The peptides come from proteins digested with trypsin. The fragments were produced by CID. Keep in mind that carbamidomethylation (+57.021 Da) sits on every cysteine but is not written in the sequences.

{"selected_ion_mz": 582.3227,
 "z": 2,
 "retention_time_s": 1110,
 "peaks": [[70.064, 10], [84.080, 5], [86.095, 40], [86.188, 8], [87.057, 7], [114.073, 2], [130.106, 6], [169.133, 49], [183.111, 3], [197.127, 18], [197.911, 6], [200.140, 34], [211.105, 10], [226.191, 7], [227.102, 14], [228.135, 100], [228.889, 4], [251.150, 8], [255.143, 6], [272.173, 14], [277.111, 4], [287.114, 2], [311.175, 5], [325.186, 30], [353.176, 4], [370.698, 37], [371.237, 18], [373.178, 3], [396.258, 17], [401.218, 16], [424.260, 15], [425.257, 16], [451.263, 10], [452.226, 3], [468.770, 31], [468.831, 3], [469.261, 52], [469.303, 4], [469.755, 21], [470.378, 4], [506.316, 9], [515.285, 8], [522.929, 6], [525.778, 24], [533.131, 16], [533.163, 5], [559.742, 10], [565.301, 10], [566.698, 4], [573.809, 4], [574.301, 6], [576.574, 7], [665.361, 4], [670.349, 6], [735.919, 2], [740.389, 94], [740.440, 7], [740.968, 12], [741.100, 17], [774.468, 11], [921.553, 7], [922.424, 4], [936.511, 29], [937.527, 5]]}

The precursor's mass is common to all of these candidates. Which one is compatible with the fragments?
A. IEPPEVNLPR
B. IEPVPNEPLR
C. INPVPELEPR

Answer: C, INPVPELEPR. Per candidate, the matched b and y ions number 3 for A, 1 for B and 10 for C.

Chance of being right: 98%
Annotation: 70.064 = imm. P; 86.095 = imm. L/I; 87.057 = imm. N; 169.133 = internal-PV-CO; 197.127 = internal-PV; 200.140 = a2; 211.105 = b2-NH3; 227.102 = internal-PE; 228.135 = b2; 255.143 = y2-NH3; 272.173 = y2; 325.186 = b3; 370.698 = y6++; 396.258 = a4; 401.218 = y3; 424.260 = b4; 468.770 = y8++; 525.778 = y9++; 573.809 = p-NH3++; 740.389 = y6; 936.511 = y8